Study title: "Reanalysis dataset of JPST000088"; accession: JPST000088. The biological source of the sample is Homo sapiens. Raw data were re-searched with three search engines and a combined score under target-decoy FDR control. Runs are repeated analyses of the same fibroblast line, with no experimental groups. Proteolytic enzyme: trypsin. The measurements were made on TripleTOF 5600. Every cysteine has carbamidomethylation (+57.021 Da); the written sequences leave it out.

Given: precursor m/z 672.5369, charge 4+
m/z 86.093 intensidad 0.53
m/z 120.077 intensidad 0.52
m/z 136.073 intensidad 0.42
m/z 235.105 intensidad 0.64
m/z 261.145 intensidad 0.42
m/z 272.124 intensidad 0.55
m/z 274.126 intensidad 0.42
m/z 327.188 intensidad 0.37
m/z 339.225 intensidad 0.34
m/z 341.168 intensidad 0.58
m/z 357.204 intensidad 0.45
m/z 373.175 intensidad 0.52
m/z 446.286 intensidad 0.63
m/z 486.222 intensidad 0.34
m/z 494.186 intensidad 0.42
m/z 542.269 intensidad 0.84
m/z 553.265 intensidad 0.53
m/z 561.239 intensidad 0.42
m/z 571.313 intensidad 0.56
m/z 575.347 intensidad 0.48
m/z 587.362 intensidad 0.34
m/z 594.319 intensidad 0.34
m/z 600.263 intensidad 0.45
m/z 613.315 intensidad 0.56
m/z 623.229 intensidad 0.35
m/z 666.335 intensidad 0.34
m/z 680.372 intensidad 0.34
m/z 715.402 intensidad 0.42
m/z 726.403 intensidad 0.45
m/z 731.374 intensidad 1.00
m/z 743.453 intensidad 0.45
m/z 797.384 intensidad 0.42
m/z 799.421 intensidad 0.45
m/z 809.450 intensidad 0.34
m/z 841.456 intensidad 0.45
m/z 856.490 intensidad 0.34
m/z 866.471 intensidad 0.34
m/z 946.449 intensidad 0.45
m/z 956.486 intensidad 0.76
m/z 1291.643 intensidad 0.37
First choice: DSQYEMDSEFEGELADDLAGFYR
Confidence in the match: low, 60%
Next best: something unlisted (low, 40%)
Ion assignments:
m/z 86.093 intensidad 0.53 <none>
m/z 120.077 intensidad 0.52 <none>
m/z 136.073 intensidad 0.42 <immonium Y>
m/z 235.105 intensidad 0.64 <none>
m/z 261.145 intensidad 0.42 <none>
m/z 272.124 intensidad 0.55 <none>
m/z 274.126 intensidad 0.42 <none>
m/z 327.188 intensidad 0.37 <none>
m/z 339.225 intensidad 0.34 <none>
m/z 341.168 intensidad 0.58 <none>
m/z 357.204 intensidad 0.45 <none>
m/z 373.175 intensidad 0.52 <none>
m/z 446.286 intensidad 0.63 <none>
m/z 486.222 intensidad 0.34 <none>
m/z 494.186 intensidad 0.42 <b4>
m/z 542.269 intensidad 0.84 <y4>
m/z 553.265 intensidad 0.53 <none>
m/z 561.239 intensidad 0.42 <none>
m/z 571.313 intensidad 0.56 <none>
m/z 575.347 intensidad 0.48 <none>
m/z 587.362 intensidad 0.34 <none>
m/z 594.319 intensidad 0.34 <none>
m/z 600.263 intensidad 0.45 <none>
m/z 613.315 intensidad 0.56 <y5>
m/z 623.229 intensidad 0.35 <b5>
m/z 666.335 intensidad 0.34 <none>
m/z 680.372 intensidad 0.34 <none>
m/z 715.402 intensidad 0.42 <none>
m/z 726.403 intensidad 0.45 <y6>
m/z 731.374 intensidad 1.00 <none>
m/z 743.453 intensidad 0.45 <none>
m/z 797.384 intensidad 0.42 <none>
m/z 799.421 intensidad 0.45 <none>
m/z 809.450 intensidad 0.34 <none>
m/z 841.456 intensidad 0.45 <none>
m/z 856.490 intensidad 0.34 <none>
m/z 866.471 intensidad 0.34 <none>
m/z 946.449 intensidad 0.45 <none>
m/z 956.486 intensidad 0.76 <none>
m/z 1291.643 intensidad 0.37 <none>